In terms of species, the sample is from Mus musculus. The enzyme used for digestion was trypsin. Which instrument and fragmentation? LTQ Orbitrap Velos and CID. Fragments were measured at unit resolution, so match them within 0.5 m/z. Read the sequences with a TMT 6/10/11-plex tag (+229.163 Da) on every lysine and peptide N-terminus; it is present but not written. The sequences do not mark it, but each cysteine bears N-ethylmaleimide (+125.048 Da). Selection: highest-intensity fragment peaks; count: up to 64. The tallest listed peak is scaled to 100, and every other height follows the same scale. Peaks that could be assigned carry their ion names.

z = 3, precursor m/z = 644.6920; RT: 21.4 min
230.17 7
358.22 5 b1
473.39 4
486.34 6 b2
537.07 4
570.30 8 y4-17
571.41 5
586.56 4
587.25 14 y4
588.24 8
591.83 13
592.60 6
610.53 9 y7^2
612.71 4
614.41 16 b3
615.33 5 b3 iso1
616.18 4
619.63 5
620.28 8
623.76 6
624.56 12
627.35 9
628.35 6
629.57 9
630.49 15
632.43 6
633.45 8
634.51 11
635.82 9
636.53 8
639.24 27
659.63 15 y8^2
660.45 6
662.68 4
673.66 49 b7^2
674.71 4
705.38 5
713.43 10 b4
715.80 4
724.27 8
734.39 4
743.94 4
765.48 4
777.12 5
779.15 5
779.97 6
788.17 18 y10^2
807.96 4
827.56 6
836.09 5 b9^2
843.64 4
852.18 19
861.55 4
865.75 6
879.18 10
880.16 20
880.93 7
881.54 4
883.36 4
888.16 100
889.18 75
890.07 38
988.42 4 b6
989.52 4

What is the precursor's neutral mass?
1931.054 Da, calculated as (m/z − 1.00728) × 3.

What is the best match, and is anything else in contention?
QQQVFQKPCSR (near certain)

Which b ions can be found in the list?
b1, b2, b3, b4, b6, b7 and b9.

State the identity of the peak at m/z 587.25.
Assignment for m/z 587.25: y4, i.e. the last 4 residues (PCSR), charge 1+.